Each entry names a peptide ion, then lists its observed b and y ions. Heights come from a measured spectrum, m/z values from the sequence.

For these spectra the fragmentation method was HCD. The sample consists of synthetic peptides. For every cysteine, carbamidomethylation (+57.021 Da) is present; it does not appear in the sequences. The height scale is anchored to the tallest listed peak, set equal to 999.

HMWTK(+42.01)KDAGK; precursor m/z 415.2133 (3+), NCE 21
1) 147.113  300 "y1"
2) 204.134  50 "y2"
3) 259.650  30 "y5(2+)"
4) 269.107  320 "b2"
5) 275.171  589 "y3"
6) 344.703  40 "y6(2+)"
7) 390.198  290 "y4"
8) 395.227  140 "y7(2+)"
9) 455.186  50 "b3"
10) 485.234  999 "b7(2+)"
11) 488.267  470 "y8(2+)"
12) 518.293  300 "y5"
13) 520.753  70 "b8(2+)"
14) 549.263  340 "b9(2+)"
15) 553.787  789 "y9(2+)"
16) 556.234  40 "b4"
17) 688.399  60 "y6"
18) 726.339  220 "b5"

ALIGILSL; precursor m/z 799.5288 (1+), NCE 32
1) 185.128  150 "b2"
2) 219.134  70 "y2"
3) 298.213  110 "b3"
4) 332.218  50 "y3"
5) 355.234  999 "b4"
6) 468.318  340 "b5"
7) 581.402  30 "b6"
8) 615.408  10 "y6"
9) 668.434  20 "b7"

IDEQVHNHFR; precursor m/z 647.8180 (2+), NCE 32
1) 175.119  190 "y1"
2) 229.118  270 "b2"
3) 322.187  190 "y2"
4) 355.678  170 "y5(2+)"
5) 358.161  150 "b3"
6) 405.212  80 "y6(2+)"
7) 459.246  250 "y3"
8) 469.241  80 "y7(2+)"
9) 486.219  190 "b4"
10) 487.228  30 "b8(2+)"
11) 533.763  350 "y8(2+)"
12) 573.289  450 "y4"
13) 585.288  70 "b5"
14) 591.276  440 "y9(2+)"
15) 710.348  999 "y5"
16) 722.347  90 "b6"
17) 809.417  410 "y6"
18) 836.390  60 "b7"
19) 937.475  160 "y7"
20) 973.449  60 "b8"
21) 1066.518  110 "y8"
22) 1120.517  20 "b9"
23) 1181.545  100 "y9"

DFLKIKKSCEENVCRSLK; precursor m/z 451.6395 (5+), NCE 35
1) 147.113  999 "y1"
2) 252.169  70 "y4(2+)"
3) 260.197  170 "y2"
4) 263.103  160 "b2"
5) 332.184  140 "y5(2+)"
6) 347.229  50 "y3"
7) 381.718  170 "y6(2+)"
8) 438.740  250 "y7(2+)"
9) 503.261  130 "y8(2+)"
10) 503.330  30 "y4"
11) 503.910  30 "y12(3+)"
12) 504.282  50 "b4"
13) 531.276  70 "b13(3+)"
14) 546.608  170 "y13(3+)"
15) 567.782  70 "y9(2+)"
16) 584.303  340 "y14(3+)"
17) 625.334  60 "b10(2+)"
18) 627.001  280 "y15(3+)"
19) 647.798  60 "y10(2+)"
20) 663.361  220 "y5"
21) 664.696  60 "y16(3+)"
22) 691.314  180 "y11(2+)"
23) 755.361  220 "y12(2+)"
24) 762.429  40 "y6"
25) 819.409  100 "y13(2+)"
26) 875.951  40 "y14(2+)"
27) 876.472  80 "y7"

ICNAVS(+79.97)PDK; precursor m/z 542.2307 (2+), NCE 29
1) 147.113  410 "y1"
2) 262.140  70 "y2"
3) 274.122  609 "b2"
4) 359.193  340 "y3"
5) 388.165  120 "b3"
6) 459.202  100 "b4"
7) 485.689  400 "y8(2+)"
8) 526.191  220 "y4"
9) 625.259  130 "y5"
10) 696.296  200 "y6"
11) 810.339  999 "y7"
12) 970.370  380 "y8"

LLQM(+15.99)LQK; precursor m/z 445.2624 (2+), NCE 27
1) 147.113  391 "y1"
2) 227.175  299 "b2"
3) 275.171  41 "y2"
4) 332.178  309 "y5(2+)"
5) 355.234  31 "b3"
6) 388.255  41 "y3"
7) 388.720  227 "y6(2+)"
8) 502.269  41 "b4"
9) 535.291  185 "y4"
10) 663.349  999 "y5"
11) 743.412  21 "b6"
12) 776.433  381 "y6"

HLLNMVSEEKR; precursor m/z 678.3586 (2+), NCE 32
1) 175.119  400 "y1"
2) 251.150  889 "b2"
3) 303.214  120 "y2"
4) 364.234  80 "b3"
5) 432.257  60 "y3"
6) 478.277  50 "b4"
7) 609.318  50 "b5"
8) 648.331  130 "y5"
9) 708.386  70 "b6"
10) 747.400  100 "y6"
11) 878.440  150 "y7"
12) 992.483  320 "y8"
13) 1053.503  40 "b9"
14) 1105.567  999 "y9"
15) 1218.651  230 "y10"

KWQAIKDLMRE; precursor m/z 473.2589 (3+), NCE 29
1) 148.060  135 "y1"
2) 304.162  56 "y2"
3) 314.184  11 "b5(2+)"
4) 315.182  34 "b2"
5) 332.160  11 "y5(2+)"
6) 396.208  303 "y6(2+)"
7) 435.202  281 "y3"
8) 435.745  157 "b7(2+)"
9) 443.240  67 "b3"
10) 452.750  34 "y7(2+)"
11) 488.268  112 "y8(2+)"
12) 492.287  34 "b8(2+)"
13) 514.277  247 "b4"
14) 548.286  370 "y4"
15) 552.298  258 "y9(2+)"
16) 627.361  258 "b5"
17) 645.337  999 "y10(2+)"
18) 663.313  943 "y5"
19) 755.456  11 "b6"
20) 791.408  326 "y6"
21) 904.492  34 "y7"
22) 975.529  90 "y8"

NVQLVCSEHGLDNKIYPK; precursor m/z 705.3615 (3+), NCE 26
1) 147.113  20 "y1"
2) 214.119  260 "b2"
3) 244.166  120 "y2"
4) 342.177  190 "b3"
5) 407.229  50 "y3"
6) 455.261  90 "b4"
7) 554.330  30 "b5"
8) 592.825  20 "y10(2+)"
9) 700.862  60 "y12(2+)"
10) 762.451  30 "y6"
11) 780.877  270 "y13(2+)"
12) 830.412  480 "y14(2+)"
13) 854.428  20 "b15(2+)"
14) 877.478  10 "y7"
15) 886.954  549 "y15(2+)"
16) 930.435  40 "b8"
17) 935.959  20 "b16(2+)"
18) 950.983  999 "y16(2+)"
19) 1047.583  40 "y9"

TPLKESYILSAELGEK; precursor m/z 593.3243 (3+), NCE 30
1) 147.113  90 "y1"
2) 199.108  40 "b2"
3) 276.155  30 "y2"
4) 312.192  20 "b3"
5) 333.177  140 "y3"
6) 367.190  30 "y7(2+)"
7) 410.216  70 "b7(2+)"
8) 423.732  40 "y8(2+)"
9) 440.287  30 "b4"
10) 446.261  160 "y4"
11) 466.758  30 "b8(2+)"
12) 566.816  20 "b10(2+)"
13) 569.329  10 "b5"
14) 575.304  150 "y5"
15) 646.341  310 "y6"
16) 656.361  40 "b6"
17) 733.373  999 "y7"
18) 790.432  20 "y14(2+)"
19) 819.425  370 "b7"
20) 846.457  599 "y8"
21) 932.509  410 "b8"
22) 959.541  40 "y9"
23) 1045.593  20 "b9"

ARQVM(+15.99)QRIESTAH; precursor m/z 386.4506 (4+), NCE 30
1) 156.077  999 "y1"
2) 178.606  60 "b3(2+)"
3) 227.114  170 "y2"
4) 228.146  250 "b2"
5) 296.161  20 "b7(3+)"
6) 301.658  40 "b5(2+)"
7) 328.162  70 "y3"
8) 356.204  589 "b3"
9) 407.214  80 "y7(2+)"
10) 415.194  160 "y4"
11) 443.737  190 "b7(2+)"
12) 455.272  310 "b4"
13) 471.244  330 "y8(2+)"
14) 491.253  40 "y12(3+)"
15) 500.279  30 "b8(2+)"
16) 544.236  40 "y5"
17) 544.761  130 "y9(2+)"
18) 564.801  30 "b9(2+)"
19) 657.320  30 "y6"